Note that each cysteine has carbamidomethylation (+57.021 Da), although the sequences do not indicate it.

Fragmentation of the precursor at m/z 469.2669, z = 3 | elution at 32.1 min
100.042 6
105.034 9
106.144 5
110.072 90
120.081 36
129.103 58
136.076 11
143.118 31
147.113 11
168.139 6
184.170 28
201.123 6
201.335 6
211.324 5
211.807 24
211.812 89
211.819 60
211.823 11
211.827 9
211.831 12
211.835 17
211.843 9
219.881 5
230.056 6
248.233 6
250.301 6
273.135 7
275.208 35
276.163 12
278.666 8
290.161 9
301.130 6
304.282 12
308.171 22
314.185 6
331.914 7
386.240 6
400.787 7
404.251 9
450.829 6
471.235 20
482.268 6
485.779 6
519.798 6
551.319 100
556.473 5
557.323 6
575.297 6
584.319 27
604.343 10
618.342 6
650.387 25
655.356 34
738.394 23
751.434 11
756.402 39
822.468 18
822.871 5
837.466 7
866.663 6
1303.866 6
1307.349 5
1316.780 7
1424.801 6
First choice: GIHYLATVFEKK (confidence 0.99)
PTMs: none
Elemental formula: C67H104N16O17
Theoretical neutral mass: 1404.7765 Da
Precursor mass error: +1.7 ppm
Intensity explained: 60%
Protein match: Protein S100-A7A (S100A7A, Q86SG5)
Residues: 51-62
Species: Homo sapiens
Order not fixed by the main ion series: G1-I2
Annotated peaks: [(551.319, "y4"), (110.072, "imm(H)"), (129.103, "y1-18"), (756.402, "b7"), (120.081, "imm(F)"), (275.208, "y2"), (655.356, "b6"), (143.118, "a2"), (584.319, "b5"), (650.387, "y5"), (738.394, "b7-18"), (308.171, "b3"), (471.235, "b4"), (822.468, "y7"), (276.163, "y4^2"), (751.434, "y6"), (136.076, "imm(Y)"), (147.113, "y1"), (404.251, "y3"), (290.161, "b3-18"), (273.135, "int(HY-28)"), (837.466, "b8-18"), (618.342, "y10^2"), (201.123, "int(TV)"), (386.240, "y3-18"), (301.130, "int(HY)")]

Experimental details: This sample is of Homo sapiens origin. The peptides result from digestion with trypsin. Fragmentation = HCD.